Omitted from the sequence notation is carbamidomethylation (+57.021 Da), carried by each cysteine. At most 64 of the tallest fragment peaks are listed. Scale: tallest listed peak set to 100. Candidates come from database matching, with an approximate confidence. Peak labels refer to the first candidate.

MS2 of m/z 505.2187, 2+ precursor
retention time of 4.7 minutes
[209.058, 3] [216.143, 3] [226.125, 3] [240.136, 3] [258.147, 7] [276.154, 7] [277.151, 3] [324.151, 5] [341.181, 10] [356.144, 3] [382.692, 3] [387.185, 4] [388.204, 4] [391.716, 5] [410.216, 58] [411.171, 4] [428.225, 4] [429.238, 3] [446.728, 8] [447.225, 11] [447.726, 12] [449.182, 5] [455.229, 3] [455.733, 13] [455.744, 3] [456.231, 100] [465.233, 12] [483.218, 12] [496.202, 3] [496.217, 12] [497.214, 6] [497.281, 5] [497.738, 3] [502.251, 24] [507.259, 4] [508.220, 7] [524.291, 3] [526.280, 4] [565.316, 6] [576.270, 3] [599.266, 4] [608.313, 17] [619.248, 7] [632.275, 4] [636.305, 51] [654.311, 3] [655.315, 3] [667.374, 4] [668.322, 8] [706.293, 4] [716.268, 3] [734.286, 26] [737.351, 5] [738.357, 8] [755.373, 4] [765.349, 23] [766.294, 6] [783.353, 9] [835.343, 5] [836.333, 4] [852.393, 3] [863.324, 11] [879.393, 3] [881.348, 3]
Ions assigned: 276.15 -> y2, 502.25 -> y4, 766.29 -> y6, 734.29 -> b6, 863.32 -> b7, 258.15 -> y2-H2O, 387.19 -> y3-H2O, 668.32 -> y6-H3PO4, 226.13 -> b2-H2O, 410.22 -> b4-H3PO4, 507.26 -> b5-H3PO4, 636.31 -> b6-H3PO4, 716.27 -> b6-H2O, 765.35 -> b7-H3PO4, 216.14 -> a2, 706.29 -> a6, 456.23 -> precursor-H3PO4 2+, 496.22 -> precursor-H2O 2+, 356.14 -> PEE internal
Rank 1: RSPS[Phospho]PEEK
Confidence: 95%
Modifications: phosphorylation on S4
Molecular formula: C38H65N12O18P
Calculated mass: 1008.4277 Da
Bond coverage: 4 of 7
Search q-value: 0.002
Source protein: DnaJ homolog subfamily B member 2 (DNAJB2, P25686)
Position in protein: 310-317
Precursor neutral mass: 1008.423 Da
Stretches of unproven order: R1-S2, P3-S4, P5-E6

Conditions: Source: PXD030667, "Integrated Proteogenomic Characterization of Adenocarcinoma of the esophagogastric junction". The analysed material came from Homo sapiens. Digestion enzyme: trypsin. Recorded on autoflex.